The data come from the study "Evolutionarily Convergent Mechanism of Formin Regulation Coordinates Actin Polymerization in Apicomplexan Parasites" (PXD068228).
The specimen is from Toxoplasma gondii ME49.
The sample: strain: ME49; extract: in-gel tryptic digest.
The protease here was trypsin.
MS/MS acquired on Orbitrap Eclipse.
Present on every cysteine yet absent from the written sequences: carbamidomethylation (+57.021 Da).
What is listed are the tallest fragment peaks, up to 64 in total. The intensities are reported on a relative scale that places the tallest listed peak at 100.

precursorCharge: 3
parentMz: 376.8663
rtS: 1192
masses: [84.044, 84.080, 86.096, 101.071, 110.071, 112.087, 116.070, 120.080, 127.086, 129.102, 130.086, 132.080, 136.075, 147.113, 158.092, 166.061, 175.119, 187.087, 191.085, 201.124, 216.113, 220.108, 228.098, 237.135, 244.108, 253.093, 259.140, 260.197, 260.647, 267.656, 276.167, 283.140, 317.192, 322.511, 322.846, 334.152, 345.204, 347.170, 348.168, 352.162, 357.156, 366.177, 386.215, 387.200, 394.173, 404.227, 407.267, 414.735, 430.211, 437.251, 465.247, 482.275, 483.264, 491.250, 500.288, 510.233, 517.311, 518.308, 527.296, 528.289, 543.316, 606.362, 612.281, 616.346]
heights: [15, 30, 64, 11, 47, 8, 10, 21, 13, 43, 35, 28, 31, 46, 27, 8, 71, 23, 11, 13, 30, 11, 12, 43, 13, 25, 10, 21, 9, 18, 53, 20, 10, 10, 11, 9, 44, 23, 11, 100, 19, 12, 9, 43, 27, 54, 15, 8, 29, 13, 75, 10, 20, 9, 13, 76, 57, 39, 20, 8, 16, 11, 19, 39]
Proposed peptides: {"VHDLM(ox)LQTR": "99%"}
Calculated monoisotopic mass: 1127.5757 Da; Precursor mass error: +1.2 ppm; Cleavages seen: 7 of 8; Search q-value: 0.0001; Protein: Kinesin heavy chain, putative (TGME49_273560, A0A125YU28); Residues: 908-916; Taxon: Toxoplasma gondii; Residues the ladder does not order: V1-H2
Peak identities:
m/z 175.119: y1
m/z 276.167: y2
m/z 404.227: y3
m/z 517.311: y4
m/z 237.135: b2
m/z 352.162: b3
m/z 465.247: b4
m/z 612.281: b5
m/z 158.092: y1-NH3
m/z 259.140: y2-NH3
m/z 386.215: y3-H2O
m/z 387.200: y3-NH3
m/z 500.288: y4-NH3
m/z 334.152: b3-H2O
m/z 437.251: a4
m/z 253.093: internal-HD
m/z 366.177: internal-HDL
m/z 84.044: Q-NH3 immonium
m/z 86.096: L/I immonium
m/z 101.071: Q immonium
m/z 110.071: H immonium
m/z 112.087: R-NH3 immonium